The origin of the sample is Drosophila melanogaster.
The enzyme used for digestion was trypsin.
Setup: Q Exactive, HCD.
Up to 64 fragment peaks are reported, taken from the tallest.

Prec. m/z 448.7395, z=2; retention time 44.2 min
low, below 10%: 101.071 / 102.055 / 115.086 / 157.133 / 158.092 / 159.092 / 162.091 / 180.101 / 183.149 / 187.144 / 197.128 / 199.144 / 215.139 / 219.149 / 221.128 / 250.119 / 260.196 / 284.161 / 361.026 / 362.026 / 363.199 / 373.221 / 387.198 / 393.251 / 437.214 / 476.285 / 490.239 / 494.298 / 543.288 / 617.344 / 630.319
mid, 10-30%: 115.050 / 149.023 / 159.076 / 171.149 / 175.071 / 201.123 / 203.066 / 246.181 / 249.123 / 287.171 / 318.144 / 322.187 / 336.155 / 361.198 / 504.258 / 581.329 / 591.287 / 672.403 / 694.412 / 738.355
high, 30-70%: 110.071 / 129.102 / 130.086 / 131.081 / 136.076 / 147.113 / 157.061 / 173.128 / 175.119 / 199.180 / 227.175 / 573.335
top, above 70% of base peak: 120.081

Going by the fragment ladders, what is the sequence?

A precursor at m/z 448.7395 with charge 2+ means a neutral mass of 895.464 Da.

The y series is read from the C-terminus and starts from water plus a proton (19.018):
y1 147.113: +128.095 = K
y2 246.181: +99.068 = V
y3 393.251: +147.070 = F
y4 494.298: +101.047 = T
y5 581.329: +87.031 = S
y6 694.412: +113.083 = L/I
Final y -> MH+: 202.06 = a gap consistent with A + M, or C + V, or D + S

Together the steps give [202.06 Da]LSTFVK, with each open stretch written as its mass. L = Leu or Ile.

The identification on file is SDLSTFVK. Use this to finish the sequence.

SD accounts for the 202.06 gap (calc. 202.059).
Total: 895.465 Da calculated, 895.464 Da from the precursor.

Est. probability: 0.99
Ions assigned: immonium F 120.081, y1-H2O 129.102, y1-NH3 130.086, y1 147.113, a2 175.071, b2 203.066, y2 246.181, internal-STF-H2O 318.144, internal-STF 336.155, y3 393.251, y4-H2O 476.285, y4 494.298, y5 581.329, y6 694.412